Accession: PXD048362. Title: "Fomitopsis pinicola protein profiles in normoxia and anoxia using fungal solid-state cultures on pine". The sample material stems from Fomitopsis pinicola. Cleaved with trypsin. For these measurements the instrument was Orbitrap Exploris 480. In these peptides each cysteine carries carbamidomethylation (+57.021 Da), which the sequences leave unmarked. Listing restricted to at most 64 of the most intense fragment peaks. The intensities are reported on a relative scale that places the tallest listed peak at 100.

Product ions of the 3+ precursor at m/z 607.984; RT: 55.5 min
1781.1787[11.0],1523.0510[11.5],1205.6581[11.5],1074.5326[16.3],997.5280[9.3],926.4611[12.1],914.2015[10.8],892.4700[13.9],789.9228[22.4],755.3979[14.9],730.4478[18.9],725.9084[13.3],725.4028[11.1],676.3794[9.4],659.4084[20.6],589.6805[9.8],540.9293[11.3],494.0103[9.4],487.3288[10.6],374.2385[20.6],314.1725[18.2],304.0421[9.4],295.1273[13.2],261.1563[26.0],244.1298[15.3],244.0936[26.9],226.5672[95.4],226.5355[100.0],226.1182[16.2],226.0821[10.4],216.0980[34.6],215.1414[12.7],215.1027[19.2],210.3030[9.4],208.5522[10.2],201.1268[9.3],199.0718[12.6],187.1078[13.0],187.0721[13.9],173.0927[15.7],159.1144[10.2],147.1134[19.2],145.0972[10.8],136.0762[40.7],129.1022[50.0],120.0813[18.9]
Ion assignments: {"y1 +K": 147.11, "y2 +N": 261.16, "y3 +L": 374.24, "y4 +I": 487.33, "y6 +AT": 659.41, "y7 +A": 730.45, "y13++": 725.40, "y14++ +E": 789.92, "b2 +NE": 244.09, "y1-H2O": 129.10, "y2-NH3": 244.13, "b2-H2O": 226.08, "a2": 216.10, "internal EAL": 314.17, "immonium Y": 136.08, "y13++ M+1": 725.91}
Candidate sequences:
1) NEEALRDYTAATILNK, almost certain, 99%
PTMs: none
Molecular formula: C78H128N22O28
Calculated mass: 1820.9268 Da
Matched intensity: 40%
Bonds covered: 8 of 15
Protein: TPR-like protein (DAEQUDRAFT_432604, A0A165NGL0)
Residues: 204-219
Precursor neutral mass: 1820.930 Da
Residues the ladder does not order: N1-E2, A4-T9, A11-T12